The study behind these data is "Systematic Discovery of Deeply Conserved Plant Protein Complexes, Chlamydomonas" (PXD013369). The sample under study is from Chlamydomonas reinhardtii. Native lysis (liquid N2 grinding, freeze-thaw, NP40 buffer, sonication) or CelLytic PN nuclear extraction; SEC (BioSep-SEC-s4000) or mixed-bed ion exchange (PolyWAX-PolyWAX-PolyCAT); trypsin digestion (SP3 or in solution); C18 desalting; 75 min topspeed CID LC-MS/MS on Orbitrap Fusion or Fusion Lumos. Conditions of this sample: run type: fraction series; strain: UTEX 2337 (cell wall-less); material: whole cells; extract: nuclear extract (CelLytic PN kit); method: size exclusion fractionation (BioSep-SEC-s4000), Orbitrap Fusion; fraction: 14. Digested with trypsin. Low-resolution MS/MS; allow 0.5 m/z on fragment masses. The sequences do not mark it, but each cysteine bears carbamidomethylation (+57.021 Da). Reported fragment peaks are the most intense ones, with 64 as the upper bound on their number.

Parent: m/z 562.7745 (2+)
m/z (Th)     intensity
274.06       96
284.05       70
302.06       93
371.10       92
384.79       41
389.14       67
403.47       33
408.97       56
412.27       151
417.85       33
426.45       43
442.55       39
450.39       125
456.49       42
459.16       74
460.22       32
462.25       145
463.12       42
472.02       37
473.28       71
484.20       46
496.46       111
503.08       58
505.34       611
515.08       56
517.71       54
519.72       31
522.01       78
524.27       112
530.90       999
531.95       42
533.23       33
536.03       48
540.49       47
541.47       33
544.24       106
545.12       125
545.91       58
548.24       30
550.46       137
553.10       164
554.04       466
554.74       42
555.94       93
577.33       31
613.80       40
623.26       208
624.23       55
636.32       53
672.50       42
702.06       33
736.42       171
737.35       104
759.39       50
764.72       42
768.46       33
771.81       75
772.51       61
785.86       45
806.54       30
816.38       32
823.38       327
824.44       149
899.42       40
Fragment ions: y5 (623.26), y6 +I (736.42), y7 +S (823.38), y7^2 (412.27), y8^2 +W (505.34), b2 +DW (302.06), y8-18^2 (496.46), b2-18 (284.05), b3-18 (371.10), b4-18 (484.20), a2 (274.06), parent-18^2 (554.04), y5 iso1 (624.23), y6 iso1 (737.35), y7 iso1 (824.44)
Peptide matches:
1. DWSISM[Oxidation]NKK | 99%
Chemical formula: C48H77N13O16S; Share of listed intensity explained: 42%; Bond coverage: 4 of 8; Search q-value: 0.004; Protein: Large ribosomal subunit protein uL4c (CHLRE_11g479500v5, Q84U22)